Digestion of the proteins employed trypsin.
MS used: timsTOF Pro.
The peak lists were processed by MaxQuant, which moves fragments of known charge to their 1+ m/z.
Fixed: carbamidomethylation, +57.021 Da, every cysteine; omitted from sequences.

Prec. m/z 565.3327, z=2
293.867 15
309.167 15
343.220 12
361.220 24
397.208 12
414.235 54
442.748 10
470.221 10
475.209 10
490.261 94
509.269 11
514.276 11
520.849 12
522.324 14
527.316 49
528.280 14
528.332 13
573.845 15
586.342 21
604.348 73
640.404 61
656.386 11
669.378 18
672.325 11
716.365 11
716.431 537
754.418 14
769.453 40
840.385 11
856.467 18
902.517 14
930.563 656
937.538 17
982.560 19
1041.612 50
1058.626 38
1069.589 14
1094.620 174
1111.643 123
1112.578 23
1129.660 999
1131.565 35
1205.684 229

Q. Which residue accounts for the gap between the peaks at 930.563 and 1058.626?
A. The gap equals 128.063 and corresponds to glutamine (Q), which has a residue mass of 128.059.

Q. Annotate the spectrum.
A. y3 361.220 | y4 490.261 | y6 716.431 | y7 930.563 | y8 1058.626 | b3 414.235 | b4 527.316 | b5 640.404 | b6 769.453 | b3-NH3 397.208 | b8-H2O 937.538 | parent 1129.660

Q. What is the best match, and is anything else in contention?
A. AQK(hib)LLESVR (prob. 0.90)